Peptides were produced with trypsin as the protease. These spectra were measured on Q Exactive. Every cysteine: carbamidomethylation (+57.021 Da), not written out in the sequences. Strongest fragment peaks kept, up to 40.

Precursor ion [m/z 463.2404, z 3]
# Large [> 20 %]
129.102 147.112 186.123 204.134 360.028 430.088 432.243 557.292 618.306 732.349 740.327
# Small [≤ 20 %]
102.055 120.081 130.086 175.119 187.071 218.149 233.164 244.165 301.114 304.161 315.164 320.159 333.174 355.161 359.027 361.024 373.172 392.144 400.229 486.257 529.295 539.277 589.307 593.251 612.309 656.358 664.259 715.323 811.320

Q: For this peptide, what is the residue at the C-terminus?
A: K = lysine.

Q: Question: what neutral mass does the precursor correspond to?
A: Take the m/z, subtract 1.00728, multiply what remains by 3, and you get 1386.699 Da.

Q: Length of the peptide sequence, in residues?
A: 13 amino acid residues.

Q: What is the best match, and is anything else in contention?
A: KEDIAVNGEVEGK, secure

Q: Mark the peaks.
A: 147.112 [y1]; 204.134 [y2]; 333.174 [y3]; 432.243 [y4]; 618.306 [y6]; 732.349 [y7]; 373.172 [b3]; 486.257 [b4]; 557.292 [b5]; 656.358 [b6]; 129.102 [y1-18]; 130.086 [y1-17]; 186.123 [y2-18]; 315.164 [y3-18]; 715.323 [y7-17]; 355.161 [b3-18]; 539.277 [b5-18]; 529.295 [a5]; 301.114 [int NGE]; 102.055 [Imm-E]

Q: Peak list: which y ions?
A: y1, y2, y3, y4, y6 and y7.

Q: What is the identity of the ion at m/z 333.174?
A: The peak at m/z 333.174 comes from y3, that is, the last 3 residues (EGK), charge 1+.